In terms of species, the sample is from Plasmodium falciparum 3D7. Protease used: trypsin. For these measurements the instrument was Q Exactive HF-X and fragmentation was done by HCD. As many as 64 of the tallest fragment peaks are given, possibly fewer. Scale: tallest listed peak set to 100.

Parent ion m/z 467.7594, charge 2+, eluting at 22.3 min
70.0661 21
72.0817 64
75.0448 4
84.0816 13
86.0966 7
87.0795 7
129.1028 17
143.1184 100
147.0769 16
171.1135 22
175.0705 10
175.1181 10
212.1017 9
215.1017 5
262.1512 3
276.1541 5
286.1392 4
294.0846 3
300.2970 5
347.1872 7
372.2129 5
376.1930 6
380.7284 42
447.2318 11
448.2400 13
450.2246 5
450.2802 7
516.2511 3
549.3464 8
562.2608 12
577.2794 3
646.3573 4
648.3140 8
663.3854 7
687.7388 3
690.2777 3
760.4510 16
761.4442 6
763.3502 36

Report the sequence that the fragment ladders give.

A neutral mass of 933.504 Da follows from the precursor at m/z 467.7594 with charge 2+.

y series | from C-terminus | start H2O + H+ (19.018):
y1 175.1181: +156.1003 = R
y3 450.2802: +275.1621 = possibly F + K (order not shown)
y4 549.3464: +99.0662 = V
y5 663.3854: +114.0390 = N
y6 760.4510: +97.0656 = P
Step from the final y ion to the whole peptide (MH+): 174.06 = possibly A + C, or S + S (order not shown)

Putting the steps together: <gap 174.06>PNV<gap 275.1621>R. This is not a full sequence.

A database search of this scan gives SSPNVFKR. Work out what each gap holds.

Gap 174.06 -> SS (174.064)
Gap 275.1621 -> FK (275.163)
The whole peptide comes to 933.503 Da, against 933.504 measured.

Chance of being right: 99%
Explained peaks:
imm. P 70.0661
imm. V 72.0817
imm. K-17 84.0816
a2 147.0769
b2 175.0705
y1 175.1181
y6-17^2 372.2129
y6^2 380.7284
y3 450.2802
y4 549.3464
y5-17 646.3573
y5 663.3854
y6 760.4510
Probably mixed in: AVDAETAEK (2+), giving b2 171.1135, y2 276.1541, b3 286.1392, y4 448.2400, y5 577.2794, y6 648.3140